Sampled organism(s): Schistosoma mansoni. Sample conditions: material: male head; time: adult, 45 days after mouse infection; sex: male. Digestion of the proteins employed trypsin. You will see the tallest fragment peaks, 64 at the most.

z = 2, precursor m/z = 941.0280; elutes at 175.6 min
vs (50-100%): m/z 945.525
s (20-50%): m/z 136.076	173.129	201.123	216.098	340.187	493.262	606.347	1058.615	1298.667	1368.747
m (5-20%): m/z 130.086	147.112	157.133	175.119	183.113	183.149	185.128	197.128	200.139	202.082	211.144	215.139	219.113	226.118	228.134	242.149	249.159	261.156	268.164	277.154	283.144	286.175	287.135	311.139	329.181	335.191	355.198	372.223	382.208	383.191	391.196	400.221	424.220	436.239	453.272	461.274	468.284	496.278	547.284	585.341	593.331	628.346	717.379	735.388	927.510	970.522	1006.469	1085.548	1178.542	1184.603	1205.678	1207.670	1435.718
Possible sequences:
- LATNIYFLPIELGTSTK 90%
Modified residues: none | Error: +6.3 ppm | Matched intensity: 66% | From protein: O-acyltransferase (Membrane bound) domain containing protein, putative (G4M1H9) | Protein's organism: Schistosoma mansoni | Precursor neutral mass: 1880.041 Da
Annotated peaks: y9 at 945.53, int. PIE at 340.19, y5 at 493.26, y6 at 606.35, imm. Y at 136.08, int. TN at 216.10, y12 at 1368.75, y10 at 1058.62, y7 at 735.39, int. LP-CO at 183.15, b2 at 185.13, int. TNI at 329.18, y11 at 1205.68, b4 at 400.22, b3-H2O at 268.16, int. NI-CO at 200.14, int. ATN at 287.14, y7-H2O at 717.38, int. LPIE at 453.27, int. LP at 211.14, y4 at 436.24, int. NI at 228.13, y9-H2O at 927.51, y1 at 147.11, b4-H2O at 382.21, b4-NH3 at 383.19, a2 at 157.13, int. IYF at 424.22, b5-NH3 at 496.28, int. IY at 277.15, int. NIY at 391.20, int. YF at 311.14, a4 at 372.22, int. IY-CO at 249.16, y3 at 335.19, y1-NH3 at 130.09, int. YF-CO at 283.14, b3 at 286.18